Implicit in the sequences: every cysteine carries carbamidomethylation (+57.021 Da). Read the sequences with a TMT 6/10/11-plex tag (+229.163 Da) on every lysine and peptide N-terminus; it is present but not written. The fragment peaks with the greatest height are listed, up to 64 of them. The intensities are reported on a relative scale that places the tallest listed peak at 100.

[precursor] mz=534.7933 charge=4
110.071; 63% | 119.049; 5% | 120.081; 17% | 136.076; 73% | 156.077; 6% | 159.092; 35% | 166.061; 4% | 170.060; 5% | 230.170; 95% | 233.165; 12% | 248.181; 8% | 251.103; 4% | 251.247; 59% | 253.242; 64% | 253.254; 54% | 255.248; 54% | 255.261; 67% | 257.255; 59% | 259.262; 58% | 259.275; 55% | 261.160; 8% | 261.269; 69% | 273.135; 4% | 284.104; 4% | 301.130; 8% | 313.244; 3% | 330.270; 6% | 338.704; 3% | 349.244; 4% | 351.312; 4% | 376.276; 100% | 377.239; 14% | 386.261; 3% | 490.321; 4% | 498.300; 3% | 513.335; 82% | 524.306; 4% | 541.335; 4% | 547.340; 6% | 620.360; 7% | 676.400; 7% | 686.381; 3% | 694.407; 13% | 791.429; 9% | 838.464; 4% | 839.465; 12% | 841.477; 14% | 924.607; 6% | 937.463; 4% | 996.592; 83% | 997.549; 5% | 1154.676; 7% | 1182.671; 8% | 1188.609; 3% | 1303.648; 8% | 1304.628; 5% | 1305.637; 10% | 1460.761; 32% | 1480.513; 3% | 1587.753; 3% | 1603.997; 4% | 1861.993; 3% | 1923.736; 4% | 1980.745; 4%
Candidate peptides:
1) FFKDWYDYHK [99%]
Modified residues: only the fixed ones
Elemental formula: C97[13C]12H149N18[15N]3O23
Precursor mass error: -0.4 ppm
Intensity explained: 46%
Bonds covered: 8 of 9
Order taken from the database: K3-D4
Peak identities: 376.276: y1+, 513.335: y2+, 676.400: y3+, 338.704: y3++, 791.429: y4+, 377.239: b1+, 524.306: b2+, 996.592: b4+, 1182.671: b5+, 1460.761: b7+, 937.463: y5-NH3+, 349.244: a1+, 1154.676: a5+, 620.360: FKD internal, 110.071: imm(H), 120.081: imm(F), 136.076: imm(Y), 159.092: imm(W), 230.170: tag ion

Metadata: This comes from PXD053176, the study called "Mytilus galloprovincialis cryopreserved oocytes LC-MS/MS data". Organism(s): Mytilus galloprovincialis. Sample conditions: material: oocytes; multiplexed conditions: seawater control, DMSO 1.5 M, ethylene glycol 1.5 M, each cryoprotectant with flash freezing or monitored slow freezing; fraction: 8. Digestion protease: trypsin. Instrument used: LTQ Orbitrap Elite.